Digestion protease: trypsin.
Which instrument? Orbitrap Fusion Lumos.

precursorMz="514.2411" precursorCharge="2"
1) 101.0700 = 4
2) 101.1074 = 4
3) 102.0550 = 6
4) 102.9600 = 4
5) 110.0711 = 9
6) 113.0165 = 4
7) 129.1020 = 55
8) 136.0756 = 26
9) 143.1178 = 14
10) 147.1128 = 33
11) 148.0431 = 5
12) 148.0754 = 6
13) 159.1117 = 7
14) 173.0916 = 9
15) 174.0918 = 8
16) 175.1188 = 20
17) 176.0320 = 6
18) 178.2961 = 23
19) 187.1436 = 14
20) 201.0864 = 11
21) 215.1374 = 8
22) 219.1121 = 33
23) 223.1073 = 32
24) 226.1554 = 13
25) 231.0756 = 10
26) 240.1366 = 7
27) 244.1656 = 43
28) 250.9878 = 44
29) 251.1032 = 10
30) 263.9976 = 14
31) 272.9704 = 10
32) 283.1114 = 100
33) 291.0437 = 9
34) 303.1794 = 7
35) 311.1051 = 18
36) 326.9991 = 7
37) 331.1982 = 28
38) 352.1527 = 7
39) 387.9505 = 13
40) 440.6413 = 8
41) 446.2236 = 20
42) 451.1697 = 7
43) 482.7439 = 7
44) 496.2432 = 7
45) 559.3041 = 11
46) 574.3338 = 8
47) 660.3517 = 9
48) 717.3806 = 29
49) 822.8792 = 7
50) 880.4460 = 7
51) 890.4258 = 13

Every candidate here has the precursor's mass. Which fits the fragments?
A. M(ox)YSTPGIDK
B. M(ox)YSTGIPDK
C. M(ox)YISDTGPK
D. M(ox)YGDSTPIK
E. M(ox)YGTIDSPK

Option E.

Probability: 99%
Explained peaks: immonium K (101.11); y1-H2O (129.10); immonium Y (136.08); y1 (147.11); TI-CO internal (187.14); TI internal (215.14); y2-H2O (226.16); y2 (244.17); a2 (283.11); b2 (311.11); y3 (331.20); y4 (446.22); b4-H2O (451.17); y5 (559.30); y6 (660.35); y7 (717.38); y8 (880.45)